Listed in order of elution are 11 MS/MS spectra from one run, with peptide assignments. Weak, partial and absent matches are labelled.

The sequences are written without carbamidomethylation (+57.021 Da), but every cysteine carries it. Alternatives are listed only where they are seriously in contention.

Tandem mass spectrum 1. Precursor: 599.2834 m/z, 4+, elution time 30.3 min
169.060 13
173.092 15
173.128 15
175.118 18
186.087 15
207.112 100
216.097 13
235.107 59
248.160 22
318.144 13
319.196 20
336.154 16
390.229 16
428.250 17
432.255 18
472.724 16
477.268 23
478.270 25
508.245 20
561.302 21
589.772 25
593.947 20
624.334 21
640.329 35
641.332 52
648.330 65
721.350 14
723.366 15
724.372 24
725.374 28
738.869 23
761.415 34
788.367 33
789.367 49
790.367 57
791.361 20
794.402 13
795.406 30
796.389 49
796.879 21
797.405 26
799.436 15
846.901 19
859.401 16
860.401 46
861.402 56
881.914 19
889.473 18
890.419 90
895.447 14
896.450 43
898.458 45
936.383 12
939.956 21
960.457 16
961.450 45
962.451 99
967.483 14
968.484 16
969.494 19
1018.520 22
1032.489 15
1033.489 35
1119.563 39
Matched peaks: 175.118: y1 +R; 432.255: y3 +KE; 561.302: y4 +E; 648.330: y5 +S; 761.415: y6 +L; 889.473: y7 +Q; 1018.520: y8 +E; 1119.563: y9 +T; 624.334: y10^2 +K; 738.869: y12^2 +ND; 796.389: y13^2 +D; 846.901: y14^2 +T; 890.419: y15^2 +S; 593.947: y15^3; 939.956: y16^2 +V; 186.087: b2 +AN; 881.914: y15-NH3^2; 169.060: b2-NH3
Sequence: ANNNTVSTDNDKTEQLSEKER with an M+1 precursor, 60%; ANNN(+0.98)TVSTDNDKTEQLSEKER, 20%; ANN(+0.98)NTVSTDNDKTEQLSEKER, 15%
From protein: FYB (MEDL_8985, A0A8S3QEH7)

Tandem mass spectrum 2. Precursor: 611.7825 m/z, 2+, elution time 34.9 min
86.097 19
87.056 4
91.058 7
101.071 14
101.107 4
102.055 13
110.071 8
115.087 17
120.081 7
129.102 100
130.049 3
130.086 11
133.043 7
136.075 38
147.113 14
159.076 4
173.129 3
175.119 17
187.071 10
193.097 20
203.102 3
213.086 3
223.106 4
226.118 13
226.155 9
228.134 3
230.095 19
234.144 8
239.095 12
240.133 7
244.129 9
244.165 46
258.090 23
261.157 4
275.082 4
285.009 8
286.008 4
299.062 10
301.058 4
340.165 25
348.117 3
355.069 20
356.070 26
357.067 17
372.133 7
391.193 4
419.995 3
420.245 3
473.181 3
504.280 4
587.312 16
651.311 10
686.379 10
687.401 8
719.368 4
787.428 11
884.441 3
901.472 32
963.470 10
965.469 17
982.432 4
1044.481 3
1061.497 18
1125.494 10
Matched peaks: 175.119: y1 +R; 391.193: y3 +SE; 504.280: y4 +L; 651.311: y5 +M(+15.99); 965.469: y8 +NTV; 1125.494: y9 +C; 258.090: b2 +PC; 372.133: b3 +N; 473.181: b4 +T; 587.312: y5-CH4SO; 686.379: y6-CH4SO; 787.428: y7-CH4SO; 901.472: y8-CH4SO; 1061.497: y9-CH4SO; 230.095: a2; 86.097: immonium L/I; 87.056: immonium N; 102.055: immonium E; 133.043: immonium C(cam)
Sequence: PCNTVM(+15.99)LSER, 99%
Chemical formula: C48H83N15O18S2
Backbone bonds with an ion: 8 of 9
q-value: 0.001

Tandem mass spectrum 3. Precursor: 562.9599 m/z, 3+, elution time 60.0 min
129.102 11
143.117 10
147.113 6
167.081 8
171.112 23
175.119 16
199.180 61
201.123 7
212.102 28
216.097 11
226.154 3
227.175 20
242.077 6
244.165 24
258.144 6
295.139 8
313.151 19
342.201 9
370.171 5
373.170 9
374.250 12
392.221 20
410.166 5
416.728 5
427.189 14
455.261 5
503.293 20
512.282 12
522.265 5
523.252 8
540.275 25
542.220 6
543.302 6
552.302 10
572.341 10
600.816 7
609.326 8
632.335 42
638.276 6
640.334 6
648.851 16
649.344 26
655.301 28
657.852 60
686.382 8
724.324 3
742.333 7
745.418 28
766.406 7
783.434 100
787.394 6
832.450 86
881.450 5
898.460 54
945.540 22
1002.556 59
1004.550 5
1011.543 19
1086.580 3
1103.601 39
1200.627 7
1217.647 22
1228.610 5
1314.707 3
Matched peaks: none made
Sequence: not identified

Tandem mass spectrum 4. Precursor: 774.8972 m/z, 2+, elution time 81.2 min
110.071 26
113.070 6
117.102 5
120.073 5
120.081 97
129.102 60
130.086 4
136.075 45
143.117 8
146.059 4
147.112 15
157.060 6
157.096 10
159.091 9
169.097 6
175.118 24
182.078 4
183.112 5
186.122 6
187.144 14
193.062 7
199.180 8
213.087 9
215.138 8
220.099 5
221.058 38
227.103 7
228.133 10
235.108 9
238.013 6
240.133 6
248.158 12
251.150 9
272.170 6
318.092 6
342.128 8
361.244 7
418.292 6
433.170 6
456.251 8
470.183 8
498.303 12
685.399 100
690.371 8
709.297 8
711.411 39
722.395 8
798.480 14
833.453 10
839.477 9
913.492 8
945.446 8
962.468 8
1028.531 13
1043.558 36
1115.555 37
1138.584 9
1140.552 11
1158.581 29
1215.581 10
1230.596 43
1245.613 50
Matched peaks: 147.112: y1 +K; 248.158: y2 +T; 361.244: y3 +L; 498.303: y4 +H; 711.411: y7 +GGV; 839.477: y8 +Q; 1043.558: y10 +GF; 1158.581: y11 +N(+0.98); 1245.613: y12 +S; 157.096: b2 +GV; 130.086: y1-NH3; 129.102: a2; 187.144: int LT-CO; 215.138: int LT; 235.108: int FS; 251.150: int HL; 110.071: immonium H; 120.081: immonium F
Sequence: GVFSN(+0.98)GFQGGVHLTK, 90%
Chemical formula: C70H105N19O21
Backbone bonds with an ion: 10 of 14
From protein: Succinate--CoA ligase [GDP-forming] subunit beta, mitochondrial (MEDL_56265, A0A8S3UPA7)

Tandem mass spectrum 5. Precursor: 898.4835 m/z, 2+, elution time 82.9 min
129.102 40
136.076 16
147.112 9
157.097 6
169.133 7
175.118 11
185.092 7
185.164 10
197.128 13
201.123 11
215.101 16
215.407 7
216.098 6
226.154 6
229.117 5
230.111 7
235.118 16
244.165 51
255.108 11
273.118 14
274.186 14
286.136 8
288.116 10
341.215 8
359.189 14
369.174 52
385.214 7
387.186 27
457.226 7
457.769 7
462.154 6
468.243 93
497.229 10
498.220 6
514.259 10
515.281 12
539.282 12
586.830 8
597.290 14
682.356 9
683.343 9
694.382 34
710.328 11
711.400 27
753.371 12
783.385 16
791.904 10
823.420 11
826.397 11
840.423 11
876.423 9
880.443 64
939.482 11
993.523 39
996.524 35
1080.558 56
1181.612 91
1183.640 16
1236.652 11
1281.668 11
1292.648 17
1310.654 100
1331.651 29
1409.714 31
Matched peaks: 147.112: y1 +K; 244.165: y2 +P; 359.189: y3 +D; 515.281: y5 +GV; 711.400: y7 +PV; 996.524: y10 +GVE; 273.118: b3 +GNT; 514.259: b5 +QL; 1181.612: b12; 129.102: y1-H2O; 226.154: y2-H2O; 823.420: y8-NH3; 255.108: b3-H2O; 497.229: b5-NH3; 682.356: b7-H2O; 286.136: int GVE; 341.215: int QLV; 369.174: int GVDP; 468.243: int PVGVD
Sequence: GNTQLVSVGVEPVGVDPK with an M+1 precursor, 95%
Chemical formula: C78H131N21O27
Backbone bonds with an ion: 9 of 17
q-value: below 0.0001
From protein: Choice-of-anchor I domain-containing protein (MEDL_38090, A0A8S3SZC2)

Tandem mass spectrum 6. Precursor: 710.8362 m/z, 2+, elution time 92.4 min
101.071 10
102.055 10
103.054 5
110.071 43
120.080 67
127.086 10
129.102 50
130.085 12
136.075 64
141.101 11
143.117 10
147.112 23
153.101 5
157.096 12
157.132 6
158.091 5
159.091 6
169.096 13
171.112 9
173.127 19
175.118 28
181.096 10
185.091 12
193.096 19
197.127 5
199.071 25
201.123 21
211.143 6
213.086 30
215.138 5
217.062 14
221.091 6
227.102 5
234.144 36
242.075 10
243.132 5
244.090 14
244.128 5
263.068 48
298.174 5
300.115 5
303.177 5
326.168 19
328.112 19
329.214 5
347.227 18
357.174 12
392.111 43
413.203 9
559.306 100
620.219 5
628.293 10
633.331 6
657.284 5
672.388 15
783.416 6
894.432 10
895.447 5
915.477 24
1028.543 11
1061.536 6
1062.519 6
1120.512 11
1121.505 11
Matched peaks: 147.112: y1 +K; 234.144: y2 +S; 347.227: y3 +I; 559.306: y5 +PD; 672.388: y6 +L; 915.477: y8 +DQ; 263.068: b2 +M(+15.99)D; 392.111: b3 +E; 620.219: b5 +LD; 129.102: y1-H2O; 130.085: y1-NH3; 329.214: y3-H2O; 783.416: y7-NH3; 199.071: b2-CH4SO; 328.112: b3-CH4SO; 326.168: int LPD; 357.174: int LDQ; 413.203: int PDIS; 101.071: immonium Q; 102.055: immonium E
Sequence: M(+15.99)DELDQLPDISK with an M+1 precursor, 99%
Chemical formula: C59H98N14O24S
Backbone bonds with an ion: 9 of 11
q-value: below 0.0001
From protein: SH3BP2 (MEDL_64307, A0A8S3V4Z8)

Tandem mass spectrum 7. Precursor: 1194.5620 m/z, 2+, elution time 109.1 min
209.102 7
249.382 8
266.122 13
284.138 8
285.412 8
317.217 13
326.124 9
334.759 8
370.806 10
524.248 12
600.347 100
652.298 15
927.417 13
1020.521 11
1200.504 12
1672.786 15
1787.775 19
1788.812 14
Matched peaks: 317.217: y3 +GIK; 600.347: y5 +PW; 524.248: b5; 652.298: b6 +Q; 927.417: b8 +M(+15.99)Q; 1787.775: b16; 209.102: int AH; 266.122: int HQ; 284.138: int PW
Sequence: DSIAHQM(+15.99)QSILDESTDPWGIK with an M+1 precursor, 90%
Chemical formula: C102H159N27O37S
Backbone bonds with an ion: 5 of 20
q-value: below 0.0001
From protein: STOM (MEDL_37492, A0A8S3T114)

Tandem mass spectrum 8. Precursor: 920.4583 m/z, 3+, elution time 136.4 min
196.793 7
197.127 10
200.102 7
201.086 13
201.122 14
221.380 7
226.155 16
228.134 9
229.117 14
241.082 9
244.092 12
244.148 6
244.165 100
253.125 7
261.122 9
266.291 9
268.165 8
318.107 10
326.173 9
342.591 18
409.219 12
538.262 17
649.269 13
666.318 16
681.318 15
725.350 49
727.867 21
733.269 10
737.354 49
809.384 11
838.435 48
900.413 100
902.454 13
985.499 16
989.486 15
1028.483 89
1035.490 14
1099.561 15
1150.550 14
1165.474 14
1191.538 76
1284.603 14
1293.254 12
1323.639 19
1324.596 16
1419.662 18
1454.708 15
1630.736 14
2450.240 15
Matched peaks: 409.219: y3 +SFR; 538.262: y4 +E; 666.318: y5 +Q; 737.354: y6 +A; 900.413: y7 +Y; 1028.483: y8 +Q; 1191.538: y9 +Y; 1419.662: y11 +DL; 725.350: b8; 838.435: b9 +L; 1454.708: b14; 727.867: b14^2; 261.122: y4-NH3^2; 244.165: a3; 200.102: int AQ; 201.122: int DL-CO; 229.117: int DL; 244.092: int QD
Sequence: IGTTTGGHLPYIQDLYQYAQESFR with an M+1 precursor, 90%
Chemical formula: C125H184N32O39
Backbone bonds with an ion: 11 of 23
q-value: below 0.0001
From protein: BAIAP3 (MEDL_2765, A0A8S3PVJ2)

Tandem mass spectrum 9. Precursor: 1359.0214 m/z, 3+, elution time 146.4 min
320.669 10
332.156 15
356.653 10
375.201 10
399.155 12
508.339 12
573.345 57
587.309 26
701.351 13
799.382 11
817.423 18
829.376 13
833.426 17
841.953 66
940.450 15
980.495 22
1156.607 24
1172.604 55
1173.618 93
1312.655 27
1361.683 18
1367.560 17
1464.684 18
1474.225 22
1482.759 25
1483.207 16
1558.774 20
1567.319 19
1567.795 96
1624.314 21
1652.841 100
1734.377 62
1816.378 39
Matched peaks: 573.345: y4; 817.423: y6 +ED; 1173.618: y9 +IKD; 587.309: y9^2; 841.953: y14^2; 1172.604: y20^2; 1482.759: y25^2; 1567.795: y27^2 +GI; 1624.314: y28^2 +L; 1652.841: y29^2 +G; 1734.377: y30^2 +Y; 1156.607: y9-NH3; 1474.225: y25-NH3^2; 1558.774: y27-H2O^2; 980.495: b9-H2O
Sequence: ISPFYYGLGIQN(+0.98)VYDNGTIFEPAILDIKDEDLRER, 40%; ISPFYYGLGIQNVYDN(+0.98)GTIFEPAILDIKDEDLRER, 30%; ISPFYYGLGIQ(+0.98)NVYDNGTIFEPAILDIKDEDLRER, 15%; something unlisted, 15%

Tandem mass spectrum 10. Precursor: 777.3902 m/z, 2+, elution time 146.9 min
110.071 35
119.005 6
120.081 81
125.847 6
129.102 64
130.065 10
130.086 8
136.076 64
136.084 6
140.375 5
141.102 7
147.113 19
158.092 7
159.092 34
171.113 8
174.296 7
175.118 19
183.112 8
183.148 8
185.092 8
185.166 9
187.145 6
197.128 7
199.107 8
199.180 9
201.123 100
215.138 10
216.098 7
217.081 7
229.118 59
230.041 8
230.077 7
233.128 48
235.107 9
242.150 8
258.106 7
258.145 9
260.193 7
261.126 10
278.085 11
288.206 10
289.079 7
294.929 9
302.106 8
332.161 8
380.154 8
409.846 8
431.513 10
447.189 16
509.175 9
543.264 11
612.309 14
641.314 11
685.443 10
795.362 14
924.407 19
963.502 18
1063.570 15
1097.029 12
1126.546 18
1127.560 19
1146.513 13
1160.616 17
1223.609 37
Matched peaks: 147.113: y1 +K; 260.193: y2 +L; 963.502: y8; 1126.546: y9 +Y; 1223.609: y10 +P; 612.309: y10^2; 229.118: b2 +DL; 129.102: y1-H2O; 130.086: y1-NH3; 201.123: a2; 332.161: int PYA; 447.189: int PYAD; 136.076: immonium Y; 159.092: immonium W
Sequence: DLTPYADLM(+15.99)AWLK with an M+1 precursor, 95%
Chemical formula: C72H109N15O21S
Backbone bonds with an ion: 6 of 12
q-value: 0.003
From protein: EXOC1 (MEDL_20366, A0A8S3RHU5)

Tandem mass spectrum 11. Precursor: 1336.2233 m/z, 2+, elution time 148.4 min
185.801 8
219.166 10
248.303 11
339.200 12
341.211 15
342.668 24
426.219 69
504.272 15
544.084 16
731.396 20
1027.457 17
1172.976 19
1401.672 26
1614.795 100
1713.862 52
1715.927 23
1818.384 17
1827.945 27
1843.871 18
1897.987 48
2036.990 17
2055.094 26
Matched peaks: 426.219: y4; 1401.672: y13; 1614.795: y16 +GGV; 1713.862: y17 +V; 1897.987: y19 +AL; 504.272: b5
Sequence: IGYLGLGVALVGGVAQTALYNVDGGHR with an M+1 precursor, 60%; something unlisted, 40%

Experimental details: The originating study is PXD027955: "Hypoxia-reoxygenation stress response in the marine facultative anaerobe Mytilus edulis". Biological source: Mytilus edulis. Sample details: material: digestive gland mitochondria; extract: phosphoprotein enrichment; treatment: normoxic control. Digestion: trypsin. Mass spectrometer used: Q Exactive.